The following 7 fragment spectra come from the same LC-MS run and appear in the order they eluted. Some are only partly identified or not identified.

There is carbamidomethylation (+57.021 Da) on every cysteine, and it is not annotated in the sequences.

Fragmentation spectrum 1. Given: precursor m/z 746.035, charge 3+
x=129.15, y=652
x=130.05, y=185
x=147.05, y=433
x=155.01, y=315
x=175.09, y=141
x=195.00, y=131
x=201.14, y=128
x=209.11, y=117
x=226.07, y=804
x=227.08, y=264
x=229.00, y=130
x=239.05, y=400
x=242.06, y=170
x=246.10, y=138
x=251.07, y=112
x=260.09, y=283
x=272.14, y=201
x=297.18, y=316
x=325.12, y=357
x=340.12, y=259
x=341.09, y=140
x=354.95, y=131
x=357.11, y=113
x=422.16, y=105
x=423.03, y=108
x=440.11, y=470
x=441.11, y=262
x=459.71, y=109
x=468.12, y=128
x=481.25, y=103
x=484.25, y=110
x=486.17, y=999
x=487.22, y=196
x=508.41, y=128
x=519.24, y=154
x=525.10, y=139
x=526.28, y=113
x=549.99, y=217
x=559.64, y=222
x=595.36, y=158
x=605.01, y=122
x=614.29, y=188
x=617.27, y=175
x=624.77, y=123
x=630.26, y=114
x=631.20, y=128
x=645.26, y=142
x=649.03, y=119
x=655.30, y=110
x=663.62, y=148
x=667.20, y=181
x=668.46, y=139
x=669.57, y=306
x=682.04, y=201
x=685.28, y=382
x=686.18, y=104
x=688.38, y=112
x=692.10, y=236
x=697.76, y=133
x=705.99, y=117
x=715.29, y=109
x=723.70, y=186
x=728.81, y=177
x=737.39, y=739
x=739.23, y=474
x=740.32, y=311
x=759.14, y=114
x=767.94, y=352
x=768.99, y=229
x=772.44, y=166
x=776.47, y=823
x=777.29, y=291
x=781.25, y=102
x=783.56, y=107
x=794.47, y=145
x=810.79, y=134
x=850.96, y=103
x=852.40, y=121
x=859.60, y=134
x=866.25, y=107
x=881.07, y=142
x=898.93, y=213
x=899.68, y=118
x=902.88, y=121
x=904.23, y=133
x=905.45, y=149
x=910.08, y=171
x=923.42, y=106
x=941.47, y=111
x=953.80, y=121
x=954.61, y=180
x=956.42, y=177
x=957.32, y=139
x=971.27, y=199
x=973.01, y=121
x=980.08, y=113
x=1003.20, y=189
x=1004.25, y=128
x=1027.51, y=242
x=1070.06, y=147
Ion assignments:
m/z 486.17: y4
m/z 776.47: y15^2 or b17^2
m/z 226.07: b3
m/z 440.11: b5
m/z 147.05: y1
m/z 685.28: b8 or y6
m/z 325.12: b4
m/z 155.01: b2
m/z 260.09: y2
m/z 1027.51: y9
m/z 898.93: y18^2
m/z 487.22: y4 iso1
m/z 614.29: y5
m/z 667.20: b8-H2O
m/z 956.42: y19^2
m/z 1070.06: y22^2
m/z 484.25: b12^2
m/z 422.16: b5-H2O
ID: PGAVDSSAPAGGNQNNNAKPEIK
Confidence: 0.98

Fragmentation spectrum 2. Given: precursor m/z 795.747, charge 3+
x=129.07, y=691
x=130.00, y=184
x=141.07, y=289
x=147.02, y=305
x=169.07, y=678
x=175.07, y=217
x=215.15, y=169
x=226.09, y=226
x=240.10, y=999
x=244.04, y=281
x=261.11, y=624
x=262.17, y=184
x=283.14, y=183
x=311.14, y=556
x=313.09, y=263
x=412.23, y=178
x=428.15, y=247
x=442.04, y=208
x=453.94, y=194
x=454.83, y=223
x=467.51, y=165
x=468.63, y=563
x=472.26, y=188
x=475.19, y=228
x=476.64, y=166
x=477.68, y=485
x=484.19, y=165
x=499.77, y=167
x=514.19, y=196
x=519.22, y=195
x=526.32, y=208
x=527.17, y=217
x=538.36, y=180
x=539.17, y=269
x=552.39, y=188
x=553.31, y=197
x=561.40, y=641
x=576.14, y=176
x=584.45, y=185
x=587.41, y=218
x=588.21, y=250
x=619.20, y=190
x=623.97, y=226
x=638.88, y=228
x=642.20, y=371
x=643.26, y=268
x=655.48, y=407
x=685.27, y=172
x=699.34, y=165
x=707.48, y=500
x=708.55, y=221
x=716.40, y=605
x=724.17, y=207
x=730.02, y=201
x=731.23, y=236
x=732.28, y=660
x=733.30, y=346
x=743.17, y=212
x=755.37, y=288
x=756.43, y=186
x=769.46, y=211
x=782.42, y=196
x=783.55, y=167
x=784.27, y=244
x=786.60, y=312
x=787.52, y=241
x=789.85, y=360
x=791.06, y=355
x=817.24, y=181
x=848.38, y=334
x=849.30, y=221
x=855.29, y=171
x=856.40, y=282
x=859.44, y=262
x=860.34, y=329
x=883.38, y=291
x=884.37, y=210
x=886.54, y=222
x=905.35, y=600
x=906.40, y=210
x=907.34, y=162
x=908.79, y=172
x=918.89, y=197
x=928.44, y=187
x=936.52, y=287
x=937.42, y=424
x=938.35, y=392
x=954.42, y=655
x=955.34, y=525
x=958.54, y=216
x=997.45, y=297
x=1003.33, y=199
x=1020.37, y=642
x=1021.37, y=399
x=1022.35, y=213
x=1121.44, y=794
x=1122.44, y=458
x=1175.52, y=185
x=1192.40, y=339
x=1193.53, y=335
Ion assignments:
m/z 1121.44: y11
m/z 129.07: y1-H2O
m/z 954.42: b9
m/z 1020.37: y10
m/z 261.11: y2
m/z 716.40: y15^2
m/z 905.35: y9
m/z 477.68: b9^2
m/z 937.42: b9-NH3
m/z 1021.37: y10 iso1
m/z 789.85: prec-H2O^3
m/z 1192.40: y12
m/z 848.38: y8
m/z 147.02: y1
m/z 883.38: b8
m/z 244.04: y2-NH3
m/z 539.17: b5-NH3
m/z 313.09: b3
m/z 784.27: b7
m/z 475.19: y4
m/z 849.30: y8 iso1
m/z 769.46: b16^2
m/z 906.40: y9 iso1
m/z 884.37: b8 iso1
m/z 526.32: b10^2
m/z 1003.33: y10-NH3
m/z 1175.52: b12-H2O or y12-NH3
m/z 576.14: y5
m/z 685.27: b6
ID: QAIKDEVVAPAAATN(+0.98)GGTNTTINK
Confidence: 0.85

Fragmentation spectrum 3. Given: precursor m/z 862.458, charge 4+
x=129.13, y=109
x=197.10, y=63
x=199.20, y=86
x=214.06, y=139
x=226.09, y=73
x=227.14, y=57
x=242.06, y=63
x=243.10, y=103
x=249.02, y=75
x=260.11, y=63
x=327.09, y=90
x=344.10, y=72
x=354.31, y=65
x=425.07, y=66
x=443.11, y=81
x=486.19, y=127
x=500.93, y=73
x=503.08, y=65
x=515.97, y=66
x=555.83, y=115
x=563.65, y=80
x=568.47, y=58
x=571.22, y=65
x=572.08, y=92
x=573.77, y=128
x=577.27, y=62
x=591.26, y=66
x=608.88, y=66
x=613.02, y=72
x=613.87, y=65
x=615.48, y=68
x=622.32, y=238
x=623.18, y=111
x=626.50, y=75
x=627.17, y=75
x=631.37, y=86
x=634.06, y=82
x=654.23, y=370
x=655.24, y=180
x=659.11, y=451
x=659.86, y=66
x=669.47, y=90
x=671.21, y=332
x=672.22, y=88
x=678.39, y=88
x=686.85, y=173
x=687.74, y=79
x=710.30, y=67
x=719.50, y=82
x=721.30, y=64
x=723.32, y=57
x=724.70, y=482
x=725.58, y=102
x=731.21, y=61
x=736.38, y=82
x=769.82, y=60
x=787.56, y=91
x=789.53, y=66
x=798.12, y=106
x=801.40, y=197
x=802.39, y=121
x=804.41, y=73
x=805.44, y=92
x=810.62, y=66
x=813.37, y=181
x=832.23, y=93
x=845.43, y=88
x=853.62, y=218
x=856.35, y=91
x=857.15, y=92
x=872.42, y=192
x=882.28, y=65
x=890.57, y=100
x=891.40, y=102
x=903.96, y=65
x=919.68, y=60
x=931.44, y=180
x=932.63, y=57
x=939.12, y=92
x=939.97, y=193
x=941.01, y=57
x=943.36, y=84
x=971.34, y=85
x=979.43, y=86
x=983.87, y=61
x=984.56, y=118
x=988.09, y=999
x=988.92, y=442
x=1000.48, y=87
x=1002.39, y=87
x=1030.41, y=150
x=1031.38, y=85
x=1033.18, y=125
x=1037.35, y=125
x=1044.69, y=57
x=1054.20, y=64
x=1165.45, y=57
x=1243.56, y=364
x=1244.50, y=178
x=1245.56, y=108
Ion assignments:
m/z 988.09: y18^2
m/z 659.11: y18^3
m/z 654.23: y6-NH3
m/z 671.21: y6
m/z 655.24: y6-NH3 iso1
m/z 931.44: b8
m/z 686.85: b12^2
m/z 486.19: y8^2
m/z 1037.35: y19^2
m/z 984.56: b9-H2O
m/z 832.23: b7
m/z 672.22: y6 iso1
m/z 1002.39: b9
m/z 199.20: a2
m/z 971.34: y8
m/z 719.50: b6
m/z 736.38: b13^2
m/z 932.63: b8 iso1
ID: IIVQQHIVAQNQVPPPQTQGNAIHYPQNQGK picked at isotope +1
Confidence: 0.95

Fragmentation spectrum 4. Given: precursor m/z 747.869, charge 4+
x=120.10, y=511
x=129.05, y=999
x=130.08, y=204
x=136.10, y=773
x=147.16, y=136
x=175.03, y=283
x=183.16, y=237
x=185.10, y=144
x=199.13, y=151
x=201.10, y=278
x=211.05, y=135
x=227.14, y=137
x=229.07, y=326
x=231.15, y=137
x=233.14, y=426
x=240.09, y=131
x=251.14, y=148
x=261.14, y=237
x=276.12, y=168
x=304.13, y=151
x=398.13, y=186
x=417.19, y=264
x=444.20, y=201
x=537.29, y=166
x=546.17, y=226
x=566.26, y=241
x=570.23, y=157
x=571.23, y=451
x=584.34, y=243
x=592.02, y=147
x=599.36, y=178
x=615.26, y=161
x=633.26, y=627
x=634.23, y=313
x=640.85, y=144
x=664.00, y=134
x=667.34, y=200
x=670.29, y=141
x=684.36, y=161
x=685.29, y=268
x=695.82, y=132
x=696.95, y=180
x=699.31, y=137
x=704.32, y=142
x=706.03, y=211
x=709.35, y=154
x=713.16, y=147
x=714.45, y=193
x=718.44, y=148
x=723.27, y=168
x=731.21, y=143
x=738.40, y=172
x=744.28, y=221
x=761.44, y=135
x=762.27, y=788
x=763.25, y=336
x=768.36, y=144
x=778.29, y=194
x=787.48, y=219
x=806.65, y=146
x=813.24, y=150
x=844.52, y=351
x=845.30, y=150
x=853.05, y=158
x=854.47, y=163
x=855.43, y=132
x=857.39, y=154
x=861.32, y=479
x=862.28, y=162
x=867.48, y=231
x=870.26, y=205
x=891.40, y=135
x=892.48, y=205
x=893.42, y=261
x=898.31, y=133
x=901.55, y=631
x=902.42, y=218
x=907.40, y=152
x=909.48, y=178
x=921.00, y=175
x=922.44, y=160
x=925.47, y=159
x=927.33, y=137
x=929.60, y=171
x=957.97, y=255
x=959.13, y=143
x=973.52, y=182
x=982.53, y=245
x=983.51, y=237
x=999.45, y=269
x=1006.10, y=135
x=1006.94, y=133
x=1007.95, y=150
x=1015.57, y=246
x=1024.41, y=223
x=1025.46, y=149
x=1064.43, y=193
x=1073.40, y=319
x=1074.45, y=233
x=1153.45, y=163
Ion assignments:
m/z 762.27: y6
m/z 136.10: imm Y
m/z 901.55: y14^2
m/z 633.26: y5
m/z 120.10: imm F
m/z 861.32: y7
m/z 233.14: a2
m/z 844.52: y13^2
m/z 763.25: y6 iso1
m/z 1073.40: b9
m/z 634.23: y5 iso1
m/z 175.03: y1
m/z 417.19: y3
m/z 957.97: y15^2
m/z 1015.57: y16^2
m/z 982.53: b16^2
m/z 261.14: b2
m/z 1074.45: b9 iso1
m/z 546.17: y4
m/z 1024.41: y8
m/z 744.28: y6-H2O
m/z 787.48: y12^2
m/z 599.36: b5
m/z 537.29: b9^2
m/z 1153.45: y9
m/z 862.28: y7 iso1
m/z 615.26: y5-H2O
m/z 304.13: y2
m/z 1025.46: y8 iso1
ID: IFKPITEEDINNYEKEYVESELER picked at isotope +1
Confidence: 0.99

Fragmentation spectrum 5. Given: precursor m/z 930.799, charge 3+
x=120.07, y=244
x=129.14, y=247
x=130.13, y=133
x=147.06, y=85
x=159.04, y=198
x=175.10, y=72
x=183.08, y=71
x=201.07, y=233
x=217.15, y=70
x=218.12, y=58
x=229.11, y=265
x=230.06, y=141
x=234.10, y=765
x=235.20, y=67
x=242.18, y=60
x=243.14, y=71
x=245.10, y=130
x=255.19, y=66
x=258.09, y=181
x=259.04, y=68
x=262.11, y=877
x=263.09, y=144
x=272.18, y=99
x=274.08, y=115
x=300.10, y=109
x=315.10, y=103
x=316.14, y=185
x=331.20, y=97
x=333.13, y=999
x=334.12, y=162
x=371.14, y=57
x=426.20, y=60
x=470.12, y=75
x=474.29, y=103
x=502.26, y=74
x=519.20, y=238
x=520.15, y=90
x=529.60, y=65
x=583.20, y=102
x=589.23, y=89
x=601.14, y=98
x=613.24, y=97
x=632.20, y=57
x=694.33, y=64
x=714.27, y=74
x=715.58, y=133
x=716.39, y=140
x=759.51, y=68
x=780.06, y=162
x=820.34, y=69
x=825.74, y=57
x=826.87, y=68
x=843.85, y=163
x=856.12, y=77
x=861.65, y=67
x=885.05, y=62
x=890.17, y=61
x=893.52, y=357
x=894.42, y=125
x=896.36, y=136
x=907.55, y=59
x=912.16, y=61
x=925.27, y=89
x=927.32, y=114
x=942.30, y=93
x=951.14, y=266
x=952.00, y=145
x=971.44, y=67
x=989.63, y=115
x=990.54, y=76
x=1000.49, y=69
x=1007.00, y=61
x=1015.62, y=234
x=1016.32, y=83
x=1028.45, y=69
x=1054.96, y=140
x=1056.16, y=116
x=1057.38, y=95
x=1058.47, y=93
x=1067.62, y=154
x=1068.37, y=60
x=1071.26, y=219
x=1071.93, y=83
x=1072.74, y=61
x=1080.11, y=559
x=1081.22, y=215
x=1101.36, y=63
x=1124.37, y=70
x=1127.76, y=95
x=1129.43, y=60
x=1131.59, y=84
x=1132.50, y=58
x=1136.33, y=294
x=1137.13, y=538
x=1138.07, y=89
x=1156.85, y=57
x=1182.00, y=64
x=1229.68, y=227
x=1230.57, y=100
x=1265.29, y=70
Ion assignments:
m/z 333.13: b3
m/z 262.11: b2
m/z 234.10: a2
m/z 1080.11: y18^2
m/z 893.52: y15^2
m/z 951.14: y16^2
m/z 129.14: y1-H2O
m/z 120.07: imm F
m/z 519.20: b4
m/z 1015.62: y17^2
m/z 201.07: y2-NH3
m/z 1229.68: y20^2
m/z 159.04: imm W
m/z 316.14: b3-NH3
m/z 843.85: y21^3
m/z 780.06: y13^2
m/z 896.36: b15^2
m/z 245.10: b2-NH3
m/z 315.10: b3-H2O
m/z 331.20: y3
m/z 520.15: b4 iso1
m/z 589.23: y5
m/z 147.06: y1
m/z 502.26: b4-NH3
m/z 1265.29: y21^2
m/z 1000.49: y8
m/z 632.20: b5
ID: NFAWIEEN(+0.98)NIKPFEGPWKEELAK
Confidence: 0.95

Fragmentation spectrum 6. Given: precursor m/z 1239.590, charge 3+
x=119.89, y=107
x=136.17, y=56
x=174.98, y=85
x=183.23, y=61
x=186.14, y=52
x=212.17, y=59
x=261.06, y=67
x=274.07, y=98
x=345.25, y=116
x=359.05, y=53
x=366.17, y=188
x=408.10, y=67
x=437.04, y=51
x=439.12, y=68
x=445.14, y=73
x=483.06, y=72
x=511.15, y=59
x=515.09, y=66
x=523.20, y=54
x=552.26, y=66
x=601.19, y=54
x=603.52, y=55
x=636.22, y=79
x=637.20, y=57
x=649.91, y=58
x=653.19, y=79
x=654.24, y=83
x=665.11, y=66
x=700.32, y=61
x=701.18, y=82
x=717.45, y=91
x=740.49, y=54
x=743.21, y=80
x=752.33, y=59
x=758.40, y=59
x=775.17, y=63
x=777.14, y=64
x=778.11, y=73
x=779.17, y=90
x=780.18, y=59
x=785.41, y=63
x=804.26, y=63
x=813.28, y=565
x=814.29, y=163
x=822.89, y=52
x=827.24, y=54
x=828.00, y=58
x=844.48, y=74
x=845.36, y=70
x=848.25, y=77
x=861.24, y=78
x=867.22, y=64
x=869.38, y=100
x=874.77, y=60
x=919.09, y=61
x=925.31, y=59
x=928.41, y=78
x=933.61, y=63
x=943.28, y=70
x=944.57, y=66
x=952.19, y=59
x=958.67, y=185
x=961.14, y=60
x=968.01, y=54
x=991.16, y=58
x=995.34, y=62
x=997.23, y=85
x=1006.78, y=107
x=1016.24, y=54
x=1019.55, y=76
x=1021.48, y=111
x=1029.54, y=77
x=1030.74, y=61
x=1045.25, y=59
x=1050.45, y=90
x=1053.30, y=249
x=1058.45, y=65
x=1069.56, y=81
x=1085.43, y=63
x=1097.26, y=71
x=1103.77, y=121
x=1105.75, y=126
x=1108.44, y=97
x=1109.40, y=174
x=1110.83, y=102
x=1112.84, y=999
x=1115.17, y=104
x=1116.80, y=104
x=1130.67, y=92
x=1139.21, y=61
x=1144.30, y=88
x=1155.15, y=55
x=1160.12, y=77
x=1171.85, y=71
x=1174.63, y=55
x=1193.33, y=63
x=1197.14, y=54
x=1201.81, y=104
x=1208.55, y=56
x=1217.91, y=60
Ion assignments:
m/z 813.28: y7
m/z 814.29: y7 iso1
m/z 119.89: imm F
m/z 869.38: y15^2
m/z 274.07: y2
m/z 174.98: y1
m/z 653.19: b6
m/z 928.41: y8
m/z 1029.54: y9
m/z 439.12: b4
m/z 552.26: b5
m/z 1085.43: b10-H2O
m/z 919.09: y16^2
m/z 601.19: y5-H2O
ID: LPNNLTFTN(+0.98)SLGESYDIVPSPYTYTDPPDTEVR
Confidence: 0.55
Lower-ranked matches: LPNN(+0.98)LTFTNSLGESYDIVPSPYTYTDPPDTEVR [0.10]; LPN(+0.98)NLTFTNSLGESYDIVPSPYTYTDPPDTEVR [0.10]

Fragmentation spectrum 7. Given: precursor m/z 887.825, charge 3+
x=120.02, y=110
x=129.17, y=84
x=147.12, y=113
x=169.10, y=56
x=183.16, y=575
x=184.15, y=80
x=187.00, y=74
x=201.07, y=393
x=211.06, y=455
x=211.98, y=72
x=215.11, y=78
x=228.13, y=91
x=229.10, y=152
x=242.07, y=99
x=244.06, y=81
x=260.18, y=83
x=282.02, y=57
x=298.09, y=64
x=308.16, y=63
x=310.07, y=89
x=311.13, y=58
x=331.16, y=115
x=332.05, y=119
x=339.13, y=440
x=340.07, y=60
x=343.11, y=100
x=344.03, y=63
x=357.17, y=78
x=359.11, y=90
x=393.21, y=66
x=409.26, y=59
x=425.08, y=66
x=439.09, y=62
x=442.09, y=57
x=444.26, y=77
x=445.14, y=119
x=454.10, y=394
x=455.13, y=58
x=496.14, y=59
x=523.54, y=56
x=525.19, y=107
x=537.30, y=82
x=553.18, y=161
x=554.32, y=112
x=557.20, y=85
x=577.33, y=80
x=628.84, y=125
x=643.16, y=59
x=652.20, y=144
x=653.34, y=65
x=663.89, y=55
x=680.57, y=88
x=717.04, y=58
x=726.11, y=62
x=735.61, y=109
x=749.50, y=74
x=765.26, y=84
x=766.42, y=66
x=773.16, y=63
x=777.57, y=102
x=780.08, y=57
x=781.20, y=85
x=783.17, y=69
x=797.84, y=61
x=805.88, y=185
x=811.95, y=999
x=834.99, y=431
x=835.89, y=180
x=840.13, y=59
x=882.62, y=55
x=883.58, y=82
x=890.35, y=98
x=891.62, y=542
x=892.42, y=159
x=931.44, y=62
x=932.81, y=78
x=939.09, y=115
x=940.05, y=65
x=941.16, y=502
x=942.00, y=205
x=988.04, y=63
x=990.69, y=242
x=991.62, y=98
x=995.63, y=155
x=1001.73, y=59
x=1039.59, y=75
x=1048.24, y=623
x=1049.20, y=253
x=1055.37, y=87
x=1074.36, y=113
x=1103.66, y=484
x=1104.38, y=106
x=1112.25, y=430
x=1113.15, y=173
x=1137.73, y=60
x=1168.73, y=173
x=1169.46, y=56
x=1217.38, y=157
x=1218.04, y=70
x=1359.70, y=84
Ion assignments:
m/z 811.95: y22^3
m/z 1048.24: y19^2
m/z 891.62: y16^2
m/z 941.16: y17^2
m/z 211.06: b2-H2O
m/z 834.99: y15^2
m/z 1112.25: y20^2
m/z 201.07: a2
m/z 990.69: y18^2
m/z 1168.73: y21^2
m/z 1217.38: y22^2
m/z 229.10: b2
m/z 652.20: b12^2
m/z 331.16: y3
m/z 147.12: y1
m/z 120.02: imm F
m/z 777.57: y14^2
m/z 680.57: y12^2
m/z 557.20: y15^3 or y5
m/z 129.17: y1-H2O
m/z 1359.70: y12
m/z 260.18: y2
m/z 444.26: y4
m/z 298.09: a3
m/z 308.16: b3-H2O
m/z 439.09: b4
m/z 1001.73: y9
ID: EVPLQDVVIN(+0.98)GHPNFIPYALLALK
Confidence: 0.95

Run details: Species in the dataset: Drosophila melanogaster and Homo sapiens. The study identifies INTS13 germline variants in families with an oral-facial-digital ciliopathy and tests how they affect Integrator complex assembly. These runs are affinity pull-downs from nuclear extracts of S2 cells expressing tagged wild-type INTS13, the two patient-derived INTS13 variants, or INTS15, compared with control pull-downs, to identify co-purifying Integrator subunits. The sample: strain: S2. Digestion was done with trypsin. Acquired on Orbitrap Fusion. The fragment scans are low resolution (about ±0.5 m/z).